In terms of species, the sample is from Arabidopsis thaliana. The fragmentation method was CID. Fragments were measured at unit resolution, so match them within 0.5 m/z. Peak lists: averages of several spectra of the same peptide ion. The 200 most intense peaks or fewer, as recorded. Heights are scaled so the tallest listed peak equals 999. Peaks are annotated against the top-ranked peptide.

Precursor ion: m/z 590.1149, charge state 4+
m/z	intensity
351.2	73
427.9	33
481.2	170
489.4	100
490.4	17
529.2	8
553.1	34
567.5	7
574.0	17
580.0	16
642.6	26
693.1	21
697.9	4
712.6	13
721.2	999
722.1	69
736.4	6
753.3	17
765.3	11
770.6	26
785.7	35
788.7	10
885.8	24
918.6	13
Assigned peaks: b4²⁺ (351.2), y7²⁺ (427.9), y10³⁺ (481.2), b2 (489.4), b2 iso1 (490.4), y12³⁺ (553.1), y10²⁺ (721.2), b5-H2O (770.6), y11²⁺ (785.7), y13²⁺ (885.8)
Peptide matches:
1. (+304.21)-AIVISEPGK(+304.21)PEVLQLR - 0.90
PTMs: an iTRAQ 8-plex tag on the N-terminus and an iTRAQ 8-plex tag on K9; Elemental formula: C93[13C]14H185N27[15N]2O29; Backbone bonds with an ion: 6 of 15